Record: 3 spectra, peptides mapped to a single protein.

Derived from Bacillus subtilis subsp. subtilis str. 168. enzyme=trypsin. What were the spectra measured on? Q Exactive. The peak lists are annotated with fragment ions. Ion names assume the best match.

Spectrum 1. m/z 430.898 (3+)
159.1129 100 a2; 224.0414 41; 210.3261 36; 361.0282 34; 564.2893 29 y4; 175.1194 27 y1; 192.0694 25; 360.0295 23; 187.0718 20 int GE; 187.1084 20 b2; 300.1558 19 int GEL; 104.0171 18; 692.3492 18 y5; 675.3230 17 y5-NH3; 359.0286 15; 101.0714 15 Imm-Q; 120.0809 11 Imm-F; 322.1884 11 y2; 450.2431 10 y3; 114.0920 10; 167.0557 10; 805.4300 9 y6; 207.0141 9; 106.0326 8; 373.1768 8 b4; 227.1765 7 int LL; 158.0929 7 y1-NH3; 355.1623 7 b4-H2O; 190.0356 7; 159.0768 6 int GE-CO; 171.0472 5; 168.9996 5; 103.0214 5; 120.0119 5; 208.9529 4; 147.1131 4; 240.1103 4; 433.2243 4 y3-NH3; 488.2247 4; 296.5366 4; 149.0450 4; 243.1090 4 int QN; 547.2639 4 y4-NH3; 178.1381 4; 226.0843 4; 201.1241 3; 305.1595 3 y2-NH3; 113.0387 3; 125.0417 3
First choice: SVGELLQNQFR
Conf.: 99%

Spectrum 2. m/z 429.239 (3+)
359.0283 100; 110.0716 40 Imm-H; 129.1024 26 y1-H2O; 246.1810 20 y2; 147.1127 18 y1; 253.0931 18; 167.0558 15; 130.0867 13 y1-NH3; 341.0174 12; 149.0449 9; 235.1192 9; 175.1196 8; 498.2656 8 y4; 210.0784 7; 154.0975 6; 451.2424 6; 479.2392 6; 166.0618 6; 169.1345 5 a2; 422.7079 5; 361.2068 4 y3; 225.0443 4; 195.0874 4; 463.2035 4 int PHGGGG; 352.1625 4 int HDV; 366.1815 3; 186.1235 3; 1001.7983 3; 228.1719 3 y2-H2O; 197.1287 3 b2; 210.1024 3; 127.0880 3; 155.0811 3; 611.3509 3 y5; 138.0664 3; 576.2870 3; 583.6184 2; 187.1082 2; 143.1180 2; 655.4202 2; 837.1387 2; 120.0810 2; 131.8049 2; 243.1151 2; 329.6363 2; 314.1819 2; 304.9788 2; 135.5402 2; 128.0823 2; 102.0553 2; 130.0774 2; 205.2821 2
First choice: VPHGGGGIIHDVK
Conf.: 99%

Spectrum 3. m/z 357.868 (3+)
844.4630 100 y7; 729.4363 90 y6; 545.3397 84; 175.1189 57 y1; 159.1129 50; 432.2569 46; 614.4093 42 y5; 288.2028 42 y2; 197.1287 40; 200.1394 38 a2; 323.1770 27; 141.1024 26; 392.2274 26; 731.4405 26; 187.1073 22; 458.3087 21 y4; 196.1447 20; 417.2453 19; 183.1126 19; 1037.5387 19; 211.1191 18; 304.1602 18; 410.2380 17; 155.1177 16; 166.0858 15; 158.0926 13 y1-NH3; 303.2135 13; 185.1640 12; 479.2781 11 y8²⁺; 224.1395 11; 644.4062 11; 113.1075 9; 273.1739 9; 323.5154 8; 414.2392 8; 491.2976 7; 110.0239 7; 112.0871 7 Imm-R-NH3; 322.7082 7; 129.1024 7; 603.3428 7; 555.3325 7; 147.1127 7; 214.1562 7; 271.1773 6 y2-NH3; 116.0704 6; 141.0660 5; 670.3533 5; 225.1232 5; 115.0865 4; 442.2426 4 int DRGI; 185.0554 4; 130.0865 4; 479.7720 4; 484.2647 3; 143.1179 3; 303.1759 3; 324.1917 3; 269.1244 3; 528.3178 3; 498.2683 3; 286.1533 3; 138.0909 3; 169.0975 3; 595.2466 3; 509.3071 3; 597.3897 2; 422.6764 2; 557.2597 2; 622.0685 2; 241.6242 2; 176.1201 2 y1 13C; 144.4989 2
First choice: NLDDRGIIR
Conf.: 99%

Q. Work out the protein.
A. DNA-directed RNA polymerase subunit beta (rpoB, P37870).

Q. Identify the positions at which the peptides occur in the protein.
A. SVGELLQNQFR (411-421), NLDDRGIIR (823-831), VPHGGGGIIHDVK (879-891).

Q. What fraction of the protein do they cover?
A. 33 of its 1193 residues (3%).